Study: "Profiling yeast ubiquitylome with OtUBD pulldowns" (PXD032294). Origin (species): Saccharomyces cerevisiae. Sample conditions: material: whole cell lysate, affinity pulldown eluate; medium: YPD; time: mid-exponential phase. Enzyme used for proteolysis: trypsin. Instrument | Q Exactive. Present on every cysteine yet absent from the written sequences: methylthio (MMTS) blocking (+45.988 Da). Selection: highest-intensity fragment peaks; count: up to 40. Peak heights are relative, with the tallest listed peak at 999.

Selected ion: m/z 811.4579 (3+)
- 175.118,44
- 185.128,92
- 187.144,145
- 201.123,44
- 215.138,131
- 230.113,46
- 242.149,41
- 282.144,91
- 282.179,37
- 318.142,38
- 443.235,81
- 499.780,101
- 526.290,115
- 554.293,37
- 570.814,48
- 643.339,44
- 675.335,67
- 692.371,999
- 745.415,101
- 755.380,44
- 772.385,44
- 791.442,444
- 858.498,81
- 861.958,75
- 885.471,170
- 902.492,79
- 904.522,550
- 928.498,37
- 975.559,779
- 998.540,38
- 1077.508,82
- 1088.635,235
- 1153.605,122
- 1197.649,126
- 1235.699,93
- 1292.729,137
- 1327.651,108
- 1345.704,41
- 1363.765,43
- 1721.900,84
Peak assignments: y1 +R = 175.118; y6 = 692.371; y7 +V = 791.442; y8 +I = 904.522; y9 +A = 975.559; y10 +I = 1088.635; y11 +F = 1235.699; y12 +G = 1292.729; y13 +A = 1363.765; b8 = 772.385; b9 +L = 885.471; b9²⁺ = 443.235; b10 +L = 998.540; b10²⁺ = 499.780; b12²⁺ +AA = 570.814; b13 +G = 1197.649; y6-NH3 = 675.335; b11-H2O²⁺ = 526.290; a2 = 215.138; int. LA = 185.128; int. IS = 201.123; int. ASA = 230.113; int. AGL = 242.149; int. PGY = 318.142
Matches: {"EIKDASAGLLAAGFIAIVPGYISR": 0.99}
Formula: C112H182N28O32
Calculated monoisotopic mass: 2431.3475 Da
Precursor mass error: +1.8 ppm
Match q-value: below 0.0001
Source protein: Dolichyl-diphosphooligosaccharide--protein glycosyltransferase subunit STT3 (STT3, P39007)
Observed mass: 2431.352 Da
Order not shown by the fragments: E1-G8, P19-S23